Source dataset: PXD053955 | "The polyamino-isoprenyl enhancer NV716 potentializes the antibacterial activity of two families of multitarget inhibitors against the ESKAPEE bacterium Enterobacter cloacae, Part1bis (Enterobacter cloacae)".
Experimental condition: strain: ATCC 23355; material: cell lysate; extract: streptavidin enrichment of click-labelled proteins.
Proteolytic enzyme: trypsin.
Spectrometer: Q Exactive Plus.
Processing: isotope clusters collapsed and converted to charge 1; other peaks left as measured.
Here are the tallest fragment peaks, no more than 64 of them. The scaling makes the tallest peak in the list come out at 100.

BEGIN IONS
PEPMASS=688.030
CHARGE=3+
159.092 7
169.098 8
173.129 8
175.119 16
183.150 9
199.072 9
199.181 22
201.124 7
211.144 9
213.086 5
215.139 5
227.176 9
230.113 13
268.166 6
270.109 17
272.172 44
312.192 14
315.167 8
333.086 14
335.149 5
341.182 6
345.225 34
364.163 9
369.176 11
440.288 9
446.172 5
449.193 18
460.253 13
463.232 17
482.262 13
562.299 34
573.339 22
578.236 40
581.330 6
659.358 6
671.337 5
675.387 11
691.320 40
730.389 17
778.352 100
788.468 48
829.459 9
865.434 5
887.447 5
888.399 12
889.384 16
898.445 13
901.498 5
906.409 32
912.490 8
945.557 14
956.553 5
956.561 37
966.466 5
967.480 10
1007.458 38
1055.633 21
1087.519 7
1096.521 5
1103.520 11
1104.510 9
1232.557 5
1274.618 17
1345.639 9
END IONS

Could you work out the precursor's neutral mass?
2061.068 Da; that is (m/z − 1.00728) times 3.

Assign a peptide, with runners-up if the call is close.
ILPEHVVPAVTQSLENC[+57.0215]R 99%

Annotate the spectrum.
169.10	int PA
173.13	int VT-CO
175.12	y1
183.15	int LP-CO
199.18	a2
201.12	int VT
211.14	int LP
227.18	b2
230.11	int TQ
268.17	int VPA
335.15	y2
364.16	int PEH
449.19	y3
463.23	int PEHV
562.30	int PEHVV
578.24	y4
691.32	y5
778.35	y6
788.47	b7
888.40	y7-H2O
889.38	y7-NH3
906.41	y7
956.55	b9
1007.46	y8
1055.63	b10
1274.62	y11

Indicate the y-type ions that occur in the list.
y1, y2, y3, y4, y5, y6, y7, y8 and y11.

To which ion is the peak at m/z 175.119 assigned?
Assignment for m/z 175.119: y1, i.e. the last residue (R), charge 1+.